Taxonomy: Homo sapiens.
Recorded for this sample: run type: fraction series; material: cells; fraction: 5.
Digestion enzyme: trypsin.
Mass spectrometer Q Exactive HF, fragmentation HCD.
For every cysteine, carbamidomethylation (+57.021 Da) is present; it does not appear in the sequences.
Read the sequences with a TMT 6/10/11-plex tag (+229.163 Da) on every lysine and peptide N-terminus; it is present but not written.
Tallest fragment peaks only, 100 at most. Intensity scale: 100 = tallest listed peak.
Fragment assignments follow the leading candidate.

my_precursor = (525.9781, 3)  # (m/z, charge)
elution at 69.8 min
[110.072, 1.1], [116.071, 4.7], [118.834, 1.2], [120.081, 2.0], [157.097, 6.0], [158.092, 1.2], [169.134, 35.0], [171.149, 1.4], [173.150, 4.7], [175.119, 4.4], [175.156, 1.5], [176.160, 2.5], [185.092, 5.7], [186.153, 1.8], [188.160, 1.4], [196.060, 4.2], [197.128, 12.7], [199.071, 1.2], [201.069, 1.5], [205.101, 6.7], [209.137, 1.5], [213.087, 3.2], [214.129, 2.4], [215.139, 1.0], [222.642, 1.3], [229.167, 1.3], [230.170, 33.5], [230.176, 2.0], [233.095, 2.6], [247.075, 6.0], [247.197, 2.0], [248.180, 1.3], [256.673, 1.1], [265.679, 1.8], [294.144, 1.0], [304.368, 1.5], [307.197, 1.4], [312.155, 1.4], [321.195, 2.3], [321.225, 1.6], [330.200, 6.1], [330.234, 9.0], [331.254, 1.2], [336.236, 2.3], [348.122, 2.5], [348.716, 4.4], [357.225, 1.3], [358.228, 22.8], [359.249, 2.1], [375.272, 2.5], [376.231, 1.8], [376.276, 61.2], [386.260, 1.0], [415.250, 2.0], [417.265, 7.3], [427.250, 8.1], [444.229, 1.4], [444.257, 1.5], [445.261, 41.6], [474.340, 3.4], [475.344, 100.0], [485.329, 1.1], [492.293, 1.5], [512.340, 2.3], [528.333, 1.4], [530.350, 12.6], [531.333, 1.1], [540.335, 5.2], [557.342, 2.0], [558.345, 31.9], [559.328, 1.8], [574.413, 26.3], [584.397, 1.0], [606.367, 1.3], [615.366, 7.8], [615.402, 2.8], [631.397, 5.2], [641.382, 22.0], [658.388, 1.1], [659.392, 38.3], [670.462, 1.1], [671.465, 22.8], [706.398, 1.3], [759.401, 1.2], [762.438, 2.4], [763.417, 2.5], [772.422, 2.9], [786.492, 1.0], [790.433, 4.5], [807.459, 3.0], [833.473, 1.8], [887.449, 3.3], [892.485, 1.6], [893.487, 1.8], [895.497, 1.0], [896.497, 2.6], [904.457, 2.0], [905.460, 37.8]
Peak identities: 376.276 is y1 +K, 475.344 is y2 +V, 574.413 is y3 +V, 671.465 is y4 +P, 336.236 is y4^2, 786.492 is y5 +D, 358.228 is b1 +Q, 445.261 is b2 +S, 558.345 is b3 +L, 659.392 is b4 +T, 790.433 is b5 +M, 905.460 is b6 +D, 359.249 is y1-NH3, 427.250 is b2-H2O, 540.335 is b3-H2O, 641.382 is b4-H2O, 772.422 is b5-H2O, 887.449 is b6-H2O, 330.234 is a1, 417.265 is a2, 530.350 is a3, 631.397 is a4, 762.438 is a5, 169.134 is internal-PV-CO, 185.092 is internal-DP-CO, 197.128 is internal-PV, 205.101 is internal-TM-CO, 213.087 is internal-DP, 215.139 is internal-LT, 233.095 is internal-TM, 247.075 is internal-MD, 312.155 is internal-DPV, 348.122 is internal-TMD, 230.170 is tag ion
Match: QSLTMDPVVK, very high, 99%
PTMs: only the fixed ones | Molecular formula: C64[13C]8H124N14[15N]2O20S | Precursor mass error: +1.1 ppm | Intensity explained: 81% | Bond coverage: 9 of 9 | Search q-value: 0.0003 | Protein match: Heat shock 70 kDa protein 4 (HSPA4, P34932) | Order not fixed by the main ion series: none
Another precursor seems to contribute: LSEFGIR (2+, m/z 525.81): 175.119 is y1, 492.293 is y4, 559.328 is b3, 706.398 is b4, 763.417 is b5